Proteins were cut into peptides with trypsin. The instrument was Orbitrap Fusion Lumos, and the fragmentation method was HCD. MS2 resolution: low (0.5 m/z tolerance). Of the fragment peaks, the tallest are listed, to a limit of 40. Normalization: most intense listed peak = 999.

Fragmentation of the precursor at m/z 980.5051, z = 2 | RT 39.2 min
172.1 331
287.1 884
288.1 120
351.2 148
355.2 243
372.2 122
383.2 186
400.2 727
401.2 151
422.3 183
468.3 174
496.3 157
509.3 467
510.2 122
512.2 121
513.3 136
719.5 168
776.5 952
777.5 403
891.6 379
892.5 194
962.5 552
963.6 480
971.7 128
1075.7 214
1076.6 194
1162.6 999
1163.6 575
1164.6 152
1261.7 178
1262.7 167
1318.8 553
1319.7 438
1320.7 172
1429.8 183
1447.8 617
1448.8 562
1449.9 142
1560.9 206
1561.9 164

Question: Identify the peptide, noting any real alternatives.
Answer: NGDLIEGVSLADGPISAGFK (very high, 99%)

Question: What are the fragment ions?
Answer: y3 at 351.2, y4 at 422.3, y5 at 509.3, y7 at 719.5, y8 at 776.5, y9 at 891.6, y10 at 962.5, y11 at 1075.7, y12 at 1162.6, y13 at 1261.7, y14 at 1318.8, y15 at 1447.8, y16 at 1560.9, b2 at 172.1, b3 at 287.1, b4 at 400.2, b5 at 513.3, y15-18 at 1429.8, b4-17 at 383.2, b5-17 at 496.3, a4 at 372.2, precursor-18(2+) at 971.7, b4 isotope at 401.2, y5 isotope at 510.2, y8 isotope at 777.5, y9 isotope at 892.5, y12 isotope at 1163.6, y13 isotope at 1262.7, y14 isotope at 1319.7, y15 isotope at 1448.8, y16 isotope at 1561.9